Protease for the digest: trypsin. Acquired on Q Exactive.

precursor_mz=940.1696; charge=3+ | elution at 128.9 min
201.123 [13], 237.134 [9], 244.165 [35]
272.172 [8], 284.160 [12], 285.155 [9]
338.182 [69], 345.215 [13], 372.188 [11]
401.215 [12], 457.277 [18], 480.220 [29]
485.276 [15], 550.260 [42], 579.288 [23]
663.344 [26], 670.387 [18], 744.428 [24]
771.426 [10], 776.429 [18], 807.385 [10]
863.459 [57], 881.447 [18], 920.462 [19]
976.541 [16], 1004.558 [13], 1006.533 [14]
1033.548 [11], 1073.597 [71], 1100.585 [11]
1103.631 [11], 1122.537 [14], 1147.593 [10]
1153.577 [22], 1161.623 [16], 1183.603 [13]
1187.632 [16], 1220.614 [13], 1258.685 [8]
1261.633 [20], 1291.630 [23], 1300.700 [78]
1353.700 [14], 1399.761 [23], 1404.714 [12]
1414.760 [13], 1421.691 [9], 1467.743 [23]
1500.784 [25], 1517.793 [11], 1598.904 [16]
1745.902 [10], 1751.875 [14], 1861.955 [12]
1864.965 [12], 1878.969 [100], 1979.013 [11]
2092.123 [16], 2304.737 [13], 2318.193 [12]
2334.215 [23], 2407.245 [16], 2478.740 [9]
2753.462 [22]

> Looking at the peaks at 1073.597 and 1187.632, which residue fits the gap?
Measured gap 114.035 versus residue mass 114.043: a match to asparagine (N).

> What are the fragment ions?
y(2) +YR at 338.18, y(4) +PD at 550.26, y(5) +I at 663.34, y(6) +I at 776.43, y(7) +S at 863.46, y(8) +L at 976.54, y(9) +P at 1073.60, y(10) +N at 1187.63, y(12) +LN at 1414.76, y(14) +AL at 1598.90, y(20) at 2334.22, b(2) +SI at 201.12, b(4) +GN at 372.19, b(5) +L at 485.28, b(11) at 1220.61, b(12) +A at 1291.63, b(13) +L at 1404.71, b(14) +L at 1517.79, b(16) +NN at 1745.90, y(23)-H2O++ at 1300.70, b(14)-NH3 at 1500.78, a(5) at 457.28, internal-HV at 237.13, internal-IGN at 285.16

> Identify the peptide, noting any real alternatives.
#1 SIGNLPC[Carbamidomethyl]LEHVALLNNPLSIIPDYR, 99%

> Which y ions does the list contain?
y2, y4, y5, y6, y7, y8, y9, y10, y12, y14 and y20.

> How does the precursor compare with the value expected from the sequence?
Since the calculated m/z is 940.1689, the error works out to +0.8 ppm.

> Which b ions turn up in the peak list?
b2, b4, b5, b11, b12, b13, b14 and b16.

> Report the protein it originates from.
Nischarin (Nisch, Q4G017), residues 398 to 422.